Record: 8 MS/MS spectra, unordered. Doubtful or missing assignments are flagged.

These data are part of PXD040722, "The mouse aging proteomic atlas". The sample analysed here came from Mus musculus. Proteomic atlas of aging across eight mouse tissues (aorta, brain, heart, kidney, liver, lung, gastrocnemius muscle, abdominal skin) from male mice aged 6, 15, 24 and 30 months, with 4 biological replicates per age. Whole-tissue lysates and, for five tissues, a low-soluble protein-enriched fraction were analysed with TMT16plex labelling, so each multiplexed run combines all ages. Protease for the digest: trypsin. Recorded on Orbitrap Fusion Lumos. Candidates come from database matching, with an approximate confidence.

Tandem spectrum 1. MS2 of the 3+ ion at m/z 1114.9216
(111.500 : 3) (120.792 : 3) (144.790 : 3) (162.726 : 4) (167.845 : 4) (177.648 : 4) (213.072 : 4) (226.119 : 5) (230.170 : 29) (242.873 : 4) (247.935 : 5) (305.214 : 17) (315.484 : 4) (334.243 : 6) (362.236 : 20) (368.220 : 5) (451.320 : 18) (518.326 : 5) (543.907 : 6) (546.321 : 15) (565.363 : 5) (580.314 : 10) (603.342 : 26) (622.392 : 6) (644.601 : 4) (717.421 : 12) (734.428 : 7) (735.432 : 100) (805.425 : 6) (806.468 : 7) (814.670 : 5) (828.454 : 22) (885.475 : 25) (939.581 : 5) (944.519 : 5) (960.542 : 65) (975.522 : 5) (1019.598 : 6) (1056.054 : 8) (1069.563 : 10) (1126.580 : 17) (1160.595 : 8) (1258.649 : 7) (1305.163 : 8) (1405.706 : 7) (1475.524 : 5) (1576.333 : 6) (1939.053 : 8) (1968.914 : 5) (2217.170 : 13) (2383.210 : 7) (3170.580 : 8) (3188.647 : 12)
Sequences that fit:
1) [TMTpro]-GPSGPQGPSGPP[Oxidation]GP[Oxidation]K[TMTpro]GNSGEPGAP[Oxidation]GNK[TMTpro] [low, 60%]
2) [TMTpro]-GPSGPQGPSGP[Oxidation]P[Oxidation]GPK[TMTpro]GNSGEPGAP[Oxidation]GNK[TMTpro] [very low, 10%]
The site of the modification is ambiguous.
Labelled peaks (first sequence):
(111.500 : 3)(none) (120.792 : 3)(none) (144.790 : 3)(none) (162.726 : 4)(none) (167.845 : 4)(none) (177.648 : 4)(none) (213.072 : 4)(none) (226.119 : 5)(int(PQ)) (230.170 : 29)(none) (242.873 : 4)(none) (247.935 : 5)(none) (305.214 : 17)(tag ion) (315.484 : 4)(none) (334.243 : 6)(a1) (362.236 : 20)(b1) (368.220 : 5)(y4++) (451.320 : 18)(y1) (518.326 : 5)(a3) (543.907 : 6)(none) (546.321 : 15)(b3) (565.363 : 5)(y2) (580.314 : 10)(none) (603.342 : 26)(b4) (622.392 : 6)(none) (644.601 : 4)(none) (717.421 : 12)(y4-H2O) (734.428 : 7)(none) (735.432 : 100)(y4) (805.425 : 6)(none) (806.468 : 7)(y5) (814.670 : 5)(none) (828.454 : 22)(b6) (885.475 : 25)(b7) (939.581 : 5)(none) (944.519 : 5)(none) (960.542 : 65)(y7) (975.522 : 5)(y14++) (1019.598 : 6)(none) (1056.054 : 8)(none) (1069.563 : 10)(b9) (1126.580 : 17)(b10) (1160.595 : 8)(none) (1258.649 : 7)(none) (1305.163 : 8)(none) (1405.706 : 7)(none) (1475.524 : 5)(none) (1576.333 : 6)(none) (1939.053 : 8)(b15) (1968.914 : 5)(none) (2217.170 : 13)(y17) (2383.210 : 7)(b20) (3170.580 : 8)(none) (3188.647 : 12)(none)

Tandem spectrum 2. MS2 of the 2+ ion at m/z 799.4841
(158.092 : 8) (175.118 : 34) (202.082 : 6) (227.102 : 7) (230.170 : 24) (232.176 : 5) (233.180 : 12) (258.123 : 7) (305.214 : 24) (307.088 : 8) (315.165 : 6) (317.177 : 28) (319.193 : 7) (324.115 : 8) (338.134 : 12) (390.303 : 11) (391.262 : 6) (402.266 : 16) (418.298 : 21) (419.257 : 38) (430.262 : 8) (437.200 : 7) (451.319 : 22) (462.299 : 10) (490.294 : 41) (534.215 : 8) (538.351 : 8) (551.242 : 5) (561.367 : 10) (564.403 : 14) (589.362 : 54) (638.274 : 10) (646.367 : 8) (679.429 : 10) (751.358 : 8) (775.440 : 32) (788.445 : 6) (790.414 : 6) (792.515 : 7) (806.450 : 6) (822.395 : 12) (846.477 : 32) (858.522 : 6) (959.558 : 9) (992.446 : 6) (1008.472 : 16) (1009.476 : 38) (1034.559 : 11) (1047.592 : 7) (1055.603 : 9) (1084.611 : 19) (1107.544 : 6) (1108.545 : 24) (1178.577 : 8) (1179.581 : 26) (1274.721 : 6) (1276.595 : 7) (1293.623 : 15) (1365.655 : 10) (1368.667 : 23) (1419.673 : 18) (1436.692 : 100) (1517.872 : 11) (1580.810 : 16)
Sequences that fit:
1) [TMTpro]-LWW[Oxidation]LDLK[TMTpro] [very low, 20%]
2) [TMTpro]-LW[Oxidation]WLDLK[TMTpro] [very low, 20%]
The site of the modification is ambiguous.
Labelled peaks (first sequence):
(158.092 : 8)(none) (175.118 : 34)(none) (202.082 : 6)(none) (227.102 : 7)(none) (230.170 : 24)(none) (232.176 : 5)(none) (233.180 : 12)(none) (258.123 : 7)(none) (305.214 : 24)(tag ion) (307.088 : 8)(none) (315.165 : 6)(none) (317.177 : 28)(none) (319.193 : 7)(none) (324.115 : 8)(none) (338.134 : 12)(none) (390.303 : 11)(a1) (391.262 : 6)(none) (402.266 : 16)(none) (418.298 : 21)(b1) (419.257 : 38)(none) (430.262 : 8)(none) (437.200 : 7)(none) (451.319 : 22)(y1) (462.299 : 10)(none) (490.294 : 41)(none) (534.215 : 8)(none) (538.351 : 8)(none) (551.242 : 5)(none) (561.367 : 10)(none) (564.403 : 14)(y2) (589.362 : 54)(none) (638.274 : 10)(none) (646.367 : 8)(none) (679.429 : 10)(y3) (751.358 : 8)(none) (775.440 : 32)(none) (788.445 : 6)(b3-H2O) (790.414 : 6)(none) (792.515 : 7)(y4) (806.450 : 6)(b3) (822.395 : 12)(none) (846.477 : 32)(none) (858.522 : 6)(none) (959.558 : 9)(none) (992.446 : 6)(none) (1008.472 : 16)(none) (1009.476 : 38)(none) (1034.559 : 11)(b5) (1047.592 : 7)(none) (1055.603 : 9)(none) (1084.611 : 19)(none) (1107.544 : 6)(none) (1108.545 : 24)(none) (1178.577 : 8)(none) (1179.581 : 26)(none) (1274.721 : 6)(none) (1276.595 : 7)(none) (1293.623 : 15)(none) (1365.655 : 10)(none) (1368.667 : 23)(none) (1419.673 : 18)(none) (1436.692 : 100)(none) (1517.872 : 11)(none) (1580.810 : 16)(none)

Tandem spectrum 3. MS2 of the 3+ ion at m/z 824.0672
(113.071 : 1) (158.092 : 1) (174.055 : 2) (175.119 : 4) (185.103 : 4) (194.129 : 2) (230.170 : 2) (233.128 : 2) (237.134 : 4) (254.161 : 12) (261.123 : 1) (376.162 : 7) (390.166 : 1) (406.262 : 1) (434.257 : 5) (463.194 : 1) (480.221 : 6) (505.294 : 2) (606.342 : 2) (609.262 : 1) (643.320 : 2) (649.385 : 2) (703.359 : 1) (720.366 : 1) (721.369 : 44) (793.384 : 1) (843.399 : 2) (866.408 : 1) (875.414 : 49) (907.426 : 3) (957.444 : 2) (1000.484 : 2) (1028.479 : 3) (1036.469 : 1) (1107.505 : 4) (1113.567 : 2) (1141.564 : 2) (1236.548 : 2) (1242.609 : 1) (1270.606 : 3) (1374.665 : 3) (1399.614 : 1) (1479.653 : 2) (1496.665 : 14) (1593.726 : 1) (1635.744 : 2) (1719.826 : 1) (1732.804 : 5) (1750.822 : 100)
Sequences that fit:
1) [TMTpro]-EATDPRPYEAENAIESW[Dioxidation]R [fairly high, 90%]
Labelled peaks:
(113.071 : 1)(none) (158.092 : 1)(y1-NH3) (174.055 : 2)(none) (175.119 : 4)(y1) (185.103 : 4)(none) (194.129 : 2)(none) (230.170 : 2)(none) (233.128 : 2)(int(PY-CO)) (237.134 : 4)(none) (254.161 : 12)(int(PR)) (261.123 : 1)(int(PY)) (376.162 : 7)(y2-NH3) (390.166 : 1)(int(PYE)) (406.262 : 1)(a1) (434.257 : 5)(b1) (463.194 : 1)(y3-NH3) (480.221 : 6)(y3) (505.294 : 2)(b2) (606.342 : 2)(b3) (609.262 : 1)(y4) (643.320 : 2)(int(PRPYE)) (649.385 : 2)(none) (703.359 : 1)(b4-H2O) (720.366 : 1)(none) (721.369 : 44)(b4) (793.384 : 1)(y6) (843.399 : 2)(none) (866.408 : 1)(b13-NH3++) (875.414 : 49)(y14++) (907.426 : 3)(y7) (957.444 : 2)(none) (1000.484 : 2)(none) (1028.479 : 3)(none) (1036.469 : 1)(y8) (1107.505 : 4)(y9) (1113.567 : 2)(none) (1141.564 : 2)(none) (1236.548 : 2)(y10) (1242.609 : 1)(none) (1270.606 : 3)(none) (1374.665 : 3)(none) (1399.614 : 1)(y11) (1479.653 : 2)(none) (1496.665 : 14)(y12) (1593.726 : 1)(none) (1635.744 : 2)(y13-NH3) (1719.826 : 1)(none) (1732.804 : 5)(y14-NH3) (1750.822 : 100)(none)

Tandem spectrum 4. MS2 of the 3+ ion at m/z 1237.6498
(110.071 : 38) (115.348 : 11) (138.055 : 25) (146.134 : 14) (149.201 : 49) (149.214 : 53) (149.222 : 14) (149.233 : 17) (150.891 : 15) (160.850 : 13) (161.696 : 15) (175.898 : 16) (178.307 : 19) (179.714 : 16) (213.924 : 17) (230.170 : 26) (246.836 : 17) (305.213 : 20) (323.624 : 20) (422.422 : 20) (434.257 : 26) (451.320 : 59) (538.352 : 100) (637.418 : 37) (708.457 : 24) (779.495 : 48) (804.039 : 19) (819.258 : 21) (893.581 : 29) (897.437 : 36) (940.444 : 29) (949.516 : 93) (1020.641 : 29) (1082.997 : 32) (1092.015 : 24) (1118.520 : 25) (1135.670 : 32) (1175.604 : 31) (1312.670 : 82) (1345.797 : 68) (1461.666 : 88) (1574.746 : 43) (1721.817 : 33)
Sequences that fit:
1) [+304.2071]-EVESVTPEHC[+45.9877]IFASNTSALPIN[+0.9840]QIAAVSK[+304.2071] [fairly high, 90%]
Labelled peaks:
(110.071 : 38)(immonium H) (115.348 : 11)(none) (138.055 : 25)(none) (146.134 : 14)(none) (149.201 : 49)(none) (149.214 : 53)(none) (149.222 : 14)(none) (149.233 : 17)(none) (150.891 : 15)(none) (160.850 : 13)(none) (161.696 : 15)(none) (175.898 : 16)(none) (178.307 : 19)(none) (179.714 : 16)(none) (213.924 : 17)(none) (230.170 : 26)(none) (246.836 : 17)(none) (305.213 : 20)(tag ion) (323.624 : 20)(none) (422.422 : 20)(none) (434.257 : 26)(b1) (451.320 : 59)(y1) (538.352 : 100)(y2) (637.418 : 37)(y3) (708.457 : 24)(y4) (779.495 : 48)(y5) (804.039 : 19)(none) (819.258 : 21)(none) (893.581 : 29)(none) (897.437 : 36)(none) (940.444 : 29)(b14++) (949.516 : 93)(b6) (1020.641 : 29)(y7) (1082.997 : 32)(b17-NH3++) (1092.015 : 24)(none) (1118.520 : 25)(b18-NH3++) (1135.670 : 32)(y8) (1175.604 : 31)(b8) (1312.670 : 82)(b9) (1345.797 : 68)(y10) (1461.666 : 88)(b10) (1574.746 : 43)(b11) (1721.817 : 33)(b12)

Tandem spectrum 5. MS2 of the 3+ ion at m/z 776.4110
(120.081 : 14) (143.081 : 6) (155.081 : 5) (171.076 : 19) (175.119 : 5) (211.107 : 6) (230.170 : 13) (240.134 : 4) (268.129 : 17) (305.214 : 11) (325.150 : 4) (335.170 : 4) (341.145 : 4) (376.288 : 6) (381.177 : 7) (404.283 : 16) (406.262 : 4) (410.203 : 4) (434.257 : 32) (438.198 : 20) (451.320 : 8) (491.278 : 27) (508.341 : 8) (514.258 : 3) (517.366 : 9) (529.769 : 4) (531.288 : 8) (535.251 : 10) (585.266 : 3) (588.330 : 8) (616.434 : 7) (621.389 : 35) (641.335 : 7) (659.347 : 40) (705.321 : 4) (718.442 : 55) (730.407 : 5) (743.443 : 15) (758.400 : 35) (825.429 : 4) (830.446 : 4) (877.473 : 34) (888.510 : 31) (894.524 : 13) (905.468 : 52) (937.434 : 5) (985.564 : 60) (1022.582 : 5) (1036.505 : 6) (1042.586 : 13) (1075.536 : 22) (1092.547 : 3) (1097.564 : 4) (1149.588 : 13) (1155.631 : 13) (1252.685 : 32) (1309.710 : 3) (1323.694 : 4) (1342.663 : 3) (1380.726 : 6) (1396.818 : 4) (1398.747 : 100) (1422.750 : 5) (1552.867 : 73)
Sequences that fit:
1) [TMTpro]-EGPP[Oxidation]GFP[Oxidation]GPP[Oxidation]GPP[Oxidation]GPP[Oxidation]GK[TMTpro] [medium, 70%]
Labelled peaks:
(120.081 : 14)(immonium F) (143.081 : 6)(int(P[Oxidation]G-CO)) (155.081 : 5)(int(GP)) (171.076 : 19)(int(P[Oxidation]G)) (175.119 : 5)(none) (211.107 : 6)(int(PP[Oxidation])) (230.170 : 13)(none) (240.134 : 4)(none) (268.129 : 17)(int(GPP[Oxidation])) (305.214 : 11)(tag ion) (325.150 : 4)(int(GPP[Oxidation]G)) (335.170 : 4)(none) (341.145 : 4)(none) (376.288 : 6)(none) (381.177 : 7)(int(P[Oxidation]GPP[Oxidation])) (404.283 : 16)(none) (406.262 : 4)(a1) (410.203 : 4)(none) (434.257 : 32)(b1) (438.198 : 20)(int(P[Oxidation]GPP[Oxidation]G)) (451.320 : 8)(y1) (491.278 : 27)(b2) (508.341 : 8)(y2) (514.258 : 3)(none) (517.366 : 9)(none) (529.769 : 4)(none) (531.288 : 8)(none) (535.251 : 10)(int(P[Oxidation]GPP[Oxidation]GP)) (585.266 : 3)(int(PP[Oxidation]GFP[Oxidation]G)) (588.330 : 8)(b3) (616.434 : 7)(none) (621.389 : 35)(y3) (641.335 : 7)(none) (659.347 : 40)(none) (705.321 : 4)(none) (718.442 : 55)(y4) (730.407 : 5)(a5) (743.443 : 15)(none) (758.400 : 35)(b5) (825.429 : 4)(none) (830.446 : 4)(none) (877.473 : 34)(a6) (888.510 : 31)(y6) (894.524 : 13)(none) (905.468 : 52)(b6) (937.434 : 5)(none) (985.564 : 60)(y7) (1022.582 : 5)(none) (1036.505 : 6)(none) (1042.586 : 13)(y8) (1075.536 : 22)(b8) (1092.547 : 3)(none) (1097.564 : 4)(none) (1149.588 : 13)(none) (1155.631 : 13)(y9) (1252.685 : 32)(y10) (1309.710 : 3)(y11) (1323.694 : 4)(none) (1342.663 : 3)(b11) (1380.726 : 6)(none) (1396.818 : 4)(none) (1398.747 : 100)(none) (1422.750 : 5)(y12) (1552.867 : 73)(none)

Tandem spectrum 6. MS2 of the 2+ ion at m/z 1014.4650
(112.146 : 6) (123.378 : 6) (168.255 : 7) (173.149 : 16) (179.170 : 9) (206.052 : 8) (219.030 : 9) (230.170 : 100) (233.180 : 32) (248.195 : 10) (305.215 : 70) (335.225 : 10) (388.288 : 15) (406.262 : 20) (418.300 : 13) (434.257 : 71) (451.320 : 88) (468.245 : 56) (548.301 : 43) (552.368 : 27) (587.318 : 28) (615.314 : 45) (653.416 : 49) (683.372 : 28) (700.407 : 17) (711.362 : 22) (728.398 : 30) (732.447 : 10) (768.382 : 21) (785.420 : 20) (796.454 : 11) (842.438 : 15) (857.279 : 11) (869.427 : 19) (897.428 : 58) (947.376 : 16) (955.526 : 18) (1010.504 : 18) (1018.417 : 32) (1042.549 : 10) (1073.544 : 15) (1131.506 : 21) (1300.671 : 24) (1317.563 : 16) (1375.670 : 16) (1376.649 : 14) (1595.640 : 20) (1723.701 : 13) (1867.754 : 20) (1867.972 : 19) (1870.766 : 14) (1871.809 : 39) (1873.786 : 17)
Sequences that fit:
1) [+304.2071]-ENYGELAD[-18.0106]C[+45.9877]C[+45.9877]TK[+304.2071] [low, 40%]
Labelled peaks:
(112.146 : 6)(none) (123.378 : 6)(none) (168.255 : 7)(none) (173.149 : 16)(none) (179.170 : 9)(none) (206.052 : 8)(none) (219.030 : 9)(none) (230.170 : 100)(none) (233.180 : 32)(none) (248.195 : 10)(none) (305.215 : 70)(tag ion) (335.225 : 10)(none) (388.288 : 15)(none) (406.262 : 20)(a1) (418.300 : 13)(none) (434.257 : 71)(b1) (451.320 : 88)(y1) (468.245 : 56)(none) (548.301 : 43)(b2) (552.368 : 27)(y2) (587.318 : 28)(none) (615.314 : 45)(none) (653.416 : 49)(none) (683.372 : 28)(a3) (700.407 : 17)(none) (711.362 : 22)(b3) (728.398 : 30)(none) (732.447 : 10)(none) (768.382 : 21)(b4) (785.420 : 20)(none) (796.454 : 11)(none) (842.438 : 15)(none) (857.279 : 11)(none) (869.427 : 19)(a5) (897.428 : 58)(b5) (947.376 : 16)(y5) (955.526 : 18)(none) (1010.504 : 18)(b6) (1018.417 : 32)(y6) (1042.549 : 10)(none) (1073.544 : 15)(none) (1131.506 : 21)(y7) (1300.671 : 24)(none) (1317.563 : 16)(y9) (1375.670 : 16)(none) (1376.649 : 14)(none) (1595.640 : 20)(none) (1723.701 : 13)(none) (1867.754 : 20)(none) (1867.972 : 19)(none) (1870.766 : 14)(none) (1871.809 : 39)(none) (1873.786 : 17)(none)

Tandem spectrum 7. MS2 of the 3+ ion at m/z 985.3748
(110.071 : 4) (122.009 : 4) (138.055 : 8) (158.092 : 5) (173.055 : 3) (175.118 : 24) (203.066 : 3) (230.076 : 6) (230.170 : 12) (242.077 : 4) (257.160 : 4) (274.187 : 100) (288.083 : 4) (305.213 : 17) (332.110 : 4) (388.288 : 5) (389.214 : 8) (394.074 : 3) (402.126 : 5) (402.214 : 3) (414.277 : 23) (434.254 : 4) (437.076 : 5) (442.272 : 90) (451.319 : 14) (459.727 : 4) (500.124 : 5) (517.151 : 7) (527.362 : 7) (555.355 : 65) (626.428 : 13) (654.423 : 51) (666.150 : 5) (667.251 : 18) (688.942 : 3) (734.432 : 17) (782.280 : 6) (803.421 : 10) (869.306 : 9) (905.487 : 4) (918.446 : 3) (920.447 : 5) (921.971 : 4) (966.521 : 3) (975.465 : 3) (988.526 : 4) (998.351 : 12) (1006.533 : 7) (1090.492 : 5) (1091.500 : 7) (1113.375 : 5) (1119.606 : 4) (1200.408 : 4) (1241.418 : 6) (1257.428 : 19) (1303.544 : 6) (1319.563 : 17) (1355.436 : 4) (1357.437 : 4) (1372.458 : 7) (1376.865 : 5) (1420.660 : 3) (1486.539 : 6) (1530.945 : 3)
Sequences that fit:
1) [+304.2071]-HLVC[+45.9877]N[+0.9840]GDNDC[+45.9877]LDGSDESDC[+45.9877]EDVR isolated at M+1 [fairly high, 90%]
Labelled peaks:
(110.071 : 4)(immonium H) (122.009 : 4)(none) (138.055 : 8)(none) (158.092 : 5)(y1-NH3) (173.055 : 3)(int(N[+0.9840]G)) (175.118 : 24)(y1) (203.066 : 3)(int(SD)) (230.076 : 6)(int(DN)) (230.170 : 12)(none) (242.077 : 4)(none) (257.160 : 4)(y2-NH3) (274.187 : 100)(y2) (288.083 : 4)(int(N[+0.9840]GD)) (305.213 : 17)(tag ion) (332.110 : 4)(int(SDE)) (388.288 : 5)(none) (389.214 : 8)(y3) (394.074 : 3)(int(DC[+45.9877]E)) (402.126 : 5)(int(N[+0.9840]GDN)) (402.214 : 3)(b4++) (414.277 : 23)(a1) (434.254 : 4)(none) (437.076 : 5)(int(C[+45.9877]N[+0.9840]GD)) (442.272 : 90)(b1) (451.319 : 14)(none) (459.727 : 4)(b5++) (500.124 : 5)(none) (517.151 : 7)(none) (527.362 : 7)(a2) (555.355 : 65)(b2) (626.428 : 13)(a3) (654.423 : 51)(b3) (666.150 : 5)(none) (667.251 : 18)(y5) (688.942 : 3)(none) (734.432 : 17)(none) (782.280 : 6)(y6) (803.421 : 10)(b4) (869.306 : 9)(y7) (905.487 : 4)(none) (918.446 : 3)(b5) (920.447 : 5)(none) (921.971 : 4)(none) (966.521 : 3)(none) (975.465 : 3)(b6) (988.526 : 4)(none) (998.351 : 12)(y8) (1006.533 : 7)(none) (1090.492 : 5)(b7) (1091.500 : 7)(b7 isotope) (1113.375 : 5)(y9) (1119.606 : 4)(none) (1200.408 : 4)(y10) (1241.418 : 6)(none) (1257.428 : 19)(y11) (1303.544 : 6)(none) (1319.563 : 17)(b9) (1355.436 : 4)(y12-NH3) (1357.437 : 4)(none) (1372.458 : 7)(y12) (1376.865 : 5)(none) (1420.660 : 3)(none) (1486.539 : 6)(none) (1530.945 : 3)(none)

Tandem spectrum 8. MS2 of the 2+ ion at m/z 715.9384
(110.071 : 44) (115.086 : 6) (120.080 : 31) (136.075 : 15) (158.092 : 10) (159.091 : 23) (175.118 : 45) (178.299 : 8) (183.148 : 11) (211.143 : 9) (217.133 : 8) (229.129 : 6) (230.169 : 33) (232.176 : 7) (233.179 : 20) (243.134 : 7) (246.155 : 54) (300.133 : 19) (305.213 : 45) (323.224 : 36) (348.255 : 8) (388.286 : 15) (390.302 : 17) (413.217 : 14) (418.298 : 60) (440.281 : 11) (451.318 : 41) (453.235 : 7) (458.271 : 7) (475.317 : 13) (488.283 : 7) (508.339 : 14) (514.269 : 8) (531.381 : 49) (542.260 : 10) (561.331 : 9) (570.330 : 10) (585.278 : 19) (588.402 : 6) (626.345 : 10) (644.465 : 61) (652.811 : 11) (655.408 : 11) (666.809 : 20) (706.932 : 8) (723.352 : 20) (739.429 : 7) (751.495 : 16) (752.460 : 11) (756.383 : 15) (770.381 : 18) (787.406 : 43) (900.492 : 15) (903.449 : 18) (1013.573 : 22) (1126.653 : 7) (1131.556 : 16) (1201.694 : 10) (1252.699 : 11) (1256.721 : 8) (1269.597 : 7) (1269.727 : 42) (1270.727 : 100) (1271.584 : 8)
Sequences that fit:
1) [TMTpro]-LLLPW[Oxidation]LEAR [low, 40%]
2) [TMTpro]-LLLP[Oxidation]WLEAR [very low, 35%]
The site of the modification is ambiguous.
Labelled peaks (first sequence):
(110.071 : 44)(none) (115.086 : 6)(none) (120.080 : 31)(none) (136.075 : 15)(none) (158.092 : 10)(y1-NH3) (159.091 : 23)(immonium W) (175.118 : 45)(y1) (178.299 : 8)(none) (183.148 : 11)(none) (211.143 : 9)(none) (217.133 : 8)(none) (229.129 : 6)(y2-NH3) (230.169 : 33)(none) (232.176 : 7)(none) (233.179 : 20)(none) (243.134 : 7)(none) (246.155 : 54)(y2) (300.133 : 19)(none) (305.213 : 45)(tag ion) (323.224 : 36)(none) (348.255 : 8)(none) (388.286 : 15)(none) (390.302 : 17)(a1) (413.217 : 14)(int(LPW[Oxidation])) (418.298 : 60)(b1) (440.281 : 11)(none) (451.318 : 41)(none) (453.235 : 7)(none) (458.271 : 7)(none) (475.317 : 13)(none) (488.283 : 7)(y4) (508.339 : 14)(none) (514.269 : 8)(none) (531.381 : 49)(b2) (542.260 : 10)(int(PW[Oxidation]LE)) (561.331 : 9)(none) (570.330 : 10)(none) (585.278 : 19)(none) (588.402 : 6)(none) (626.345 : 10)(none) (644.465 : 61)(b3) (652.811 : 11)(none) (655.408 : 11)(none) (666.809 : 20)(none) (706.932 : 8)(precursor-H2O++) (723.352 : 20)(none) (739.429 : 7)(none) (751.495 : 16)(none) (752.460 : 11)(none) (756.383 : 15)(none) (770.381 : 18)(y6-NH3) (787.406 : 43)(y6) (900.492 : 15)(y7) (903.449 : 18)(none) (1013.573 : 22)(y8) (1126.653 : 7)(none) (1131.556 : 16)(none) (1201.694 : 10)(none) (1252.699 : 11)(none) (1256.721 : 8)(none) (1269.597 : 7)(none) (1269.727 : 42)(none) (1270.727 : 100)(none) (1271.584 : 8)(none)